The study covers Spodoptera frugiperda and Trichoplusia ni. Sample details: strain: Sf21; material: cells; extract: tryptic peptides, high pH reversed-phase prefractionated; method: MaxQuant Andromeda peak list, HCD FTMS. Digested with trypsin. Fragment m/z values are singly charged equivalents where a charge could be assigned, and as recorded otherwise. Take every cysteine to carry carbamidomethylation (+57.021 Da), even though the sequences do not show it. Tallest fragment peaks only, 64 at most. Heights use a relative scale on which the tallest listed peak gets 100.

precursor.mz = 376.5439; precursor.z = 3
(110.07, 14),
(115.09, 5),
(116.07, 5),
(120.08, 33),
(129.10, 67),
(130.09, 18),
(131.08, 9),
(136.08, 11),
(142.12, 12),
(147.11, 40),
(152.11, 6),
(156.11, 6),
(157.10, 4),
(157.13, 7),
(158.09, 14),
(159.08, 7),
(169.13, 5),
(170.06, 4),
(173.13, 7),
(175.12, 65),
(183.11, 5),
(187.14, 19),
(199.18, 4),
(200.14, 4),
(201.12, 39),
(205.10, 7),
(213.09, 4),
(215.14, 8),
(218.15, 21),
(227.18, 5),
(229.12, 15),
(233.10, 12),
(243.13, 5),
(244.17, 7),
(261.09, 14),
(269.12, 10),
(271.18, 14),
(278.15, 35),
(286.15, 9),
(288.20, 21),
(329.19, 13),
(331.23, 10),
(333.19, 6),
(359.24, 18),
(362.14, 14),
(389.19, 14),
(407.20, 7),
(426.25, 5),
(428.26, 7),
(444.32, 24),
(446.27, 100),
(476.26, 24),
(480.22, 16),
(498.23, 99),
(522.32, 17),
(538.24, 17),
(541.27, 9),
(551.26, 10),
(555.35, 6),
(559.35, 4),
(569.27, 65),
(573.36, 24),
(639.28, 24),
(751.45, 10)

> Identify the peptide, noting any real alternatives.
ERPDAISALR (very high)

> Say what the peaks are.
m/z 158.09: y1-NH3
m/z 175.12: y1
m/z 269.12: b2-NH3
m/z 271.18: y2-NH3
m/z 286.15: b2
m/z 288.20: y2
m/z 359.24: y3
m/z 428.26: y4-H2O
m/z 446.27: y4
m/z 480.22: b4-H2O
m/z 498.23: b4
m/z 541.27: a5
m/z 551.26: b5-H2O
m/z 559.35: y5
m/z 569.27: b5

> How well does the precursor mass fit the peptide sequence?
The error is +0.4 ppm, given a calculated m/z of 376.5438.

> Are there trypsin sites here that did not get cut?
No site was missed.

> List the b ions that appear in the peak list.
b2, b4 and b5.